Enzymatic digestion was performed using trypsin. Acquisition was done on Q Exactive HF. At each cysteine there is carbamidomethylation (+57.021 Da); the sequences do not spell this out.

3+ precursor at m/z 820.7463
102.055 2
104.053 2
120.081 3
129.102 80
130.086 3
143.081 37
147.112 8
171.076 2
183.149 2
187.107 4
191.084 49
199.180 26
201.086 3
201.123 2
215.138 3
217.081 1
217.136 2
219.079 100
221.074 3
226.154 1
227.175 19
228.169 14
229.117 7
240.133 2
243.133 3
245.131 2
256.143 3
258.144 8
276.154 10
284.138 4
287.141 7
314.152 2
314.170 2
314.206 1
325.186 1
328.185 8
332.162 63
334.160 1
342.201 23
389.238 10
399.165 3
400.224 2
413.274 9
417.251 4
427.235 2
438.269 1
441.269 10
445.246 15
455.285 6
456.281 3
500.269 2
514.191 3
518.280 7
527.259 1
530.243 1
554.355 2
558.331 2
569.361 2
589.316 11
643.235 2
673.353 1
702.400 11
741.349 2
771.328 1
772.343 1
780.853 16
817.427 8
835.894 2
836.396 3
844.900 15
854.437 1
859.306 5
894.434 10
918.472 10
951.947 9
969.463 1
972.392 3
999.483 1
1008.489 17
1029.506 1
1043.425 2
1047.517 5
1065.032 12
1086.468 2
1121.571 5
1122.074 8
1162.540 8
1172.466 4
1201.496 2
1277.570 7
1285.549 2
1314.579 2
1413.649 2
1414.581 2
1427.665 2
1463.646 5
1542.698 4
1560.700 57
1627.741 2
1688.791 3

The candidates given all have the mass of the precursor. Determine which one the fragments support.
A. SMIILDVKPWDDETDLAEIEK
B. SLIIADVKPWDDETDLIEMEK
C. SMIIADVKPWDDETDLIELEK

The answer is A, SMIILDVKPWDDETDLAEIEK.

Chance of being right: 0.99
Assignments: 102.06 imm(E), 104.05 imm(M), 129.10 y1-H2O, 130.09 y1-NH3, 147.11 y1, 191.08 a2, 199.18 internal II-CO, 201.09 internal AE, 201.12 internal LD-CO, 215.14 internal EI-CO, 217.08 internal TD, 217.14 internal MI-CO, 219.08 b2, 226.15 internal KP, 227.18 internal II, 228.17 internal VK, 229.12 internal LD, 243.13 internal EI, 245.13 internal MI, 256.14 internal PW-CO, 258.14 y2-H2O, 276.15 y2, 284.14 internal PW, 314.15 b3-H2O, 314.17 internal LAE, 328.19 internal LDV, 332.16 b3, 342.20 internal ILD, 389.24 y3, 399.17 internal PWD, 417.25 a4, 427.24 b4-H2O, 441.27 internal ILDV, 445.25 b4, 455.29 internal IILD, 456.28 internal LDVK, 500.27 y4-H2O, 514.19 internal PWDD, 518.28 y4, 527.26 internal KPWD, 558.33 b5, 589.32 y5, 643.24 internal PWDDE, 673.35 b6, 702.40 y6, 772.34 y13-NH3++, 780.85 y13++, 817.43 y7, 835.89 y14-H2O++, 836.40 y14-H2O++ M+1, 844.90 y14++, 894.43 y15++, 918.47 y8, 951.95 y16++, 999.48 y17-H2O++, 1008.49 y17++, 1029.51 y9-H2O, 1047.52 y9, 1065.03 y18++, 1121.57 y19++, 1122.07 y19++ M+1, 1162.54 y10, 1277.57 y11, 1463.65 y12, 1542.70 y13-H2O, 1560.70 y13, 1688.79 y14